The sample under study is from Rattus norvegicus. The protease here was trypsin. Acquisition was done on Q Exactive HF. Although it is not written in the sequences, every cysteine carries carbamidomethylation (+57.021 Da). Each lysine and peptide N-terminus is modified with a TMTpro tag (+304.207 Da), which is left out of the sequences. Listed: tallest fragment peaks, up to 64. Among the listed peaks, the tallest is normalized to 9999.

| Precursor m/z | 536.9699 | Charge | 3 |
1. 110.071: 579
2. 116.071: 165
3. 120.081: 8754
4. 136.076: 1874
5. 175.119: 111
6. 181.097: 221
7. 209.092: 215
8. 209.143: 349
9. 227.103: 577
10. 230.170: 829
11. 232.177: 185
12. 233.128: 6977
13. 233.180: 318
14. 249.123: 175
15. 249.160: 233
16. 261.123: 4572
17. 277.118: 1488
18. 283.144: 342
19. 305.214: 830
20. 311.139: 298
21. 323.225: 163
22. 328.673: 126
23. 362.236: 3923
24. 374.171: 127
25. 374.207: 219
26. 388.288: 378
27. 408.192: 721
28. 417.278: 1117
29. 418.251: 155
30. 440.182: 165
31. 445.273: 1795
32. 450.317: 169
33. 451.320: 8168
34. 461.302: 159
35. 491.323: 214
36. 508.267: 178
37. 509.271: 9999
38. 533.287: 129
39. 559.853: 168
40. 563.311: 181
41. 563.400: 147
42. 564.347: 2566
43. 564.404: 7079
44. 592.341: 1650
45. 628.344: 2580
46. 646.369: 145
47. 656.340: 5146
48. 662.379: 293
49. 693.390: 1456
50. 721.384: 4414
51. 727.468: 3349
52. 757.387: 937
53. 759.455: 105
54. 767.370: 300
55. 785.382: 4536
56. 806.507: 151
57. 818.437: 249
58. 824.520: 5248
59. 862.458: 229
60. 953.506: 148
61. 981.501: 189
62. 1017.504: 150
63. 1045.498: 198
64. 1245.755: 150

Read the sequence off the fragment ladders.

Precursor: m/z 536.9699; charge: 3+; neutral mass: 1607.888 Da.

y series from the C-terminal end, starting value H2O + H+ (19.018):
y1 451.320: +432.302 = K(+304.21)
y2 564.404: +113.084 = L/I
y3 727.468: +163.064 = Y
y4 824.520: +97.052 = P
The last y ion falls 784.38 short of MH+, which corresponds to residues left unassigned

b series, N-terminal end first, starting from the mass of a proton (1.007):
b1 362.236: +361.229 = G with the terminal +304.21
b2 509.271: +147.035 = M(+15.99)
b3 656.340: +147.069 = F
b4 785.382: +129.042 = E
b6 1045.498: +260.116 = a gap that could be L/I + M(+15.99), or P + Y
Going from the last b ion to the whole peptide (MH+ minus water): 545.39 = a gap that could be K(+304.21) + L/I

The match is the peptide GM[+15.9949]FEPYLK. Its calculated mass is 1607.888 Da. The masses do not tell L from I, so that choice is not read from the ladders.

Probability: 99%
Peak assignments: immonium F 120.081 | immonium Y 136.076 | internal-EP-H2O 209.092 | internal-EP 227.103 | internal-PY-CO 233.128 | internal-FE-CO 249.123 | internal-PY 261.123 | internal-FE 277.118 | tag ion 305.214 | b1 362.236 | internal-FEP 374.171 | internal-PYL 374.207 | b2-CH4SO 445.273 | y1 451.320 | b2 509.271 | y2 564.404 | b3-CH4SO 592.341 | a3 628.344 | b3 656.340 | b4-CH4SO 721.384 | y3 727.468 | a4 757.387 | b4-H2O 767.370 | b4 785.382 | y4-H2O 806.507 | b5-CH4SO 818.437 | y4 824.520 | b6-CH4SO 981.501 | a6 1017.504 | b6 1045.498